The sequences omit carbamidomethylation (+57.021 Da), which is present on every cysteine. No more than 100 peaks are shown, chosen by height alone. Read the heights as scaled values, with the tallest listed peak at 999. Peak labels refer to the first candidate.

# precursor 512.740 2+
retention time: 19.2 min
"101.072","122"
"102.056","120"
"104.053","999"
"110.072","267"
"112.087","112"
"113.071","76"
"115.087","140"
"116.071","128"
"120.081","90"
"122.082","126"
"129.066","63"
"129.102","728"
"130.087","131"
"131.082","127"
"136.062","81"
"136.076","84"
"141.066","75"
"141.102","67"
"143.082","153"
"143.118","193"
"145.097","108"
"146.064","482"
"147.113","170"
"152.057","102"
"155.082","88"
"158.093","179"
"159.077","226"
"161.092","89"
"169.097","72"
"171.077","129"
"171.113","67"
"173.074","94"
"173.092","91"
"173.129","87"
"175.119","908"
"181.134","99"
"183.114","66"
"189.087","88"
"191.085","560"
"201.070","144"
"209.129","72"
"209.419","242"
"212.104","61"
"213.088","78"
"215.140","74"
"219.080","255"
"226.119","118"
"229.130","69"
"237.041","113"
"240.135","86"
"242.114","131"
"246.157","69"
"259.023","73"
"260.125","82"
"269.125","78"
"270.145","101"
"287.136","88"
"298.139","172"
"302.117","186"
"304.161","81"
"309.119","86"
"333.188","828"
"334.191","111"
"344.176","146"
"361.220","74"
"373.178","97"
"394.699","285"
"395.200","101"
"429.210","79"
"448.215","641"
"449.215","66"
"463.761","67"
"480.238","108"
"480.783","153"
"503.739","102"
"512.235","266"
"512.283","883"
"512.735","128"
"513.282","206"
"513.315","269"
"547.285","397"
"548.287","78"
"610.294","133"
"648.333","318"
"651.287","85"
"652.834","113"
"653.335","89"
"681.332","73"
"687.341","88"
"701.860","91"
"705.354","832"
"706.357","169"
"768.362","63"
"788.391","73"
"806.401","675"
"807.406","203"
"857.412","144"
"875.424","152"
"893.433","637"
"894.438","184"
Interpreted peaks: 104.053 = M immonium, 112.087 = R-NH3 immonium, 131.082 = int. TG-CO, 141.066 = int. TG-H2O, 158.093 = y1-NH3+, 159.077 = int. TG, 161.092 = int. ST-CO, 171.077 = int. ST-H2O, 175.119 = y1+, 189.087 = int. ST, 191.085 = a2+, 201.070 = b2-H2O+, 219.080 = b2+, 229.130 = y2-NH3+, 242.114 = int. TGT-H2O, 246.157 = y2+, 260.125 = int. TGT, 302.117 = b3-H2O+, 333.188 = y3+, 334.191 = y3+ isotope, 344.176 = y7-H2O++, 394.699 = y8-H2O++, 395.200 = y8-H2O++ isotope, 448.215 = y4+, 449.215 = y4+ isotope, 503.739 = precursor-H2O++, 547.285 = y5+, 548.287 = y5+ isotope, 648.333 = y6+, 687.341 = y7-H2O+, 705.354 = y7+, 706.357 = y7+ isotope, 788.391 = y8-H2O+, 806.401 = y8+, 807.406 = y8+ isotope, 875.424 = y9-H2O+, 893.433 = y9+, 894.438 = y9+ isotope
Top hit: MSTGTVDSAR (prob. 99%)
Chemical formula: C39H69N13O17S | Theoretical neutral mass: 1023.4655 Da | Cleavages seen: 9 of 9 | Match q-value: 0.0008 | Neutral mass: 1023.465 Da

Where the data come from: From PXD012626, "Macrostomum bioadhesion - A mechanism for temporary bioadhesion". The specimen is from Macrostomum lignano. The sample: strain: DV1. Cleaved with trypsin. Mass spectrometer Q Exactive, fragmentation HCD.